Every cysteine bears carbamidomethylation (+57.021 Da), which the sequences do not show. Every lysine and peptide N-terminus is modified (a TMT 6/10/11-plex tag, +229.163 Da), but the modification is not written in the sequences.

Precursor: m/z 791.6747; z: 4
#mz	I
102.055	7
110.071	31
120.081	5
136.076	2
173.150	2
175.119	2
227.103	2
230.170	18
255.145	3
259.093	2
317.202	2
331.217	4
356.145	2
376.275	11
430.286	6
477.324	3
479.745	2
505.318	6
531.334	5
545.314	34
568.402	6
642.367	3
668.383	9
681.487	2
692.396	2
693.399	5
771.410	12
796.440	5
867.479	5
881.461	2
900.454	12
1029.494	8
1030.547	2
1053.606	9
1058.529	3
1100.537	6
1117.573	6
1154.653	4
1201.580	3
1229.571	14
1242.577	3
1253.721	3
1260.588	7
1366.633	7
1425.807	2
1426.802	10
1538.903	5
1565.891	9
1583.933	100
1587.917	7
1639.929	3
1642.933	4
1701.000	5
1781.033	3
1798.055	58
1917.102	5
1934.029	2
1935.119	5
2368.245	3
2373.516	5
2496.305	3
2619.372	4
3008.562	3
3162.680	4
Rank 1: SLDPEEEAEHPIKISYAQYEK
Match confidence: very high
Other possibilities: nothing close
Elemental formula: C134[13C]12H226N29[15N]3O45 | Precursor mass error: +0.1 ppm | Share of listed intensity explained: 60% | Backbone bonds with an ion: 20 of 20 | Protein: Protein-glutamine gamma-glutamyltransferase E (TGM3, Q08188) | Taxon: Homo sapiens | Precursor neutral mass: 3162.670 Da | Cleavage: one end was not made by the enzyme
Matched peaks:
m/z 376.275: y1
m/z 505.318: y2
m/z 668.383: y3
m/z 796.440: y4
m/z 867.479: y5
m/z 1030.547: y6
m/z 1117.573: y7
m/z 1587.917: y9
m/z 1701.000: y10
m/z 1798.055: y11
m/z 1935.119: y12
m/z 2619.372: y18
m/z 317.202: b1
m/z 430.286: b2
m/z 545.314: b3
m/z 642.367: b4
m/z 771.410: b5
m/z 900.454: b6
m/z 1029.494: b7
m/z 1100.537: b8
m/z 1229.571: b9
m/z 1366.633: b10
m/z 1934.029: b13
m/z 2368.245: b17
m/z 2496.305: b18
m/z 1781.033: y11-NH3
m/z 1917.102: y12-H2O
m/z 1201.580: a9
m/z 227.103: internal PE
m/z 259.093: internal EE
m/z 356.145: internal PEE
m/z 568.402: internal PIK
m/z 681.487: internal PIKI
m/z 102.055: immonium E
m/z 110.071: immonium H
m/z 136.076: immonium Y
m/z 230.170: intact tag

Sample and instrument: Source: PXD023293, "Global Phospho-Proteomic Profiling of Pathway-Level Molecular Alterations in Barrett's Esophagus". The sample derives from Homo sapiens. Digestion: trypsin. The peptides were measured on Q Exactive HF-X. Multiply charged fragments may be listed at their singly charged m/z, since the data were charge-deconvoluted.